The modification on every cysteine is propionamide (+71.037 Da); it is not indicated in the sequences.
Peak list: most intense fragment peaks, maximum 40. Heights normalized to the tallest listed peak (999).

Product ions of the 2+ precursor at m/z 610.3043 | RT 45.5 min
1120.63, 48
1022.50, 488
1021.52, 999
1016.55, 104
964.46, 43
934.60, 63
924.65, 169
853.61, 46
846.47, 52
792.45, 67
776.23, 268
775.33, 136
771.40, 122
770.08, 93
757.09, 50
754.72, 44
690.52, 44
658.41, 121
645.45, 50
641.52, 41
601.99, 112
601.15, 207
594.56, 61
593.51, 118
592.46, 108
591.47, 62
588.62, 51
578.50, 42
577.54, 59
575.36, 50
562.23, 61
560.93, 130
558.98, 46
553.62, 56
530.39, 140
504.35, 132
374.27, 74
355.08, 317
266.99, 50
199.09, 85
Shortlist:
* VVGGDFYYATK [99%]
Modifications: none | Explained intensity: 46% | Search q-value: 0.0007 | Protein: Sporulation stage II, protein E (CD630_26850, Q183C1)
Labelled peaks: y9 at 1021.52; y9+i at 1022.50; precursor-H2O²⁺ at 601.15; y6-NH3 at 775.33; y10²⁺ at 560.93; b2 at 199.09; y6 at 792.45; b6 at 575.36; y5 at 645.45; y10 at 1120.63; y8 at 964.46

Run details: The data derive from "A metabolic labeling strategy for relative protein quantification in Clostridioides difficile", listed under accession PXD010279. Sample origin: Clostridioides difficile 630. Proteins were cut into peptides with trypsin. Which instrument and fragmentation? LTQ Orbitrap Velos and CID. The fragment scans are low resolution (about ±0.5 m/z).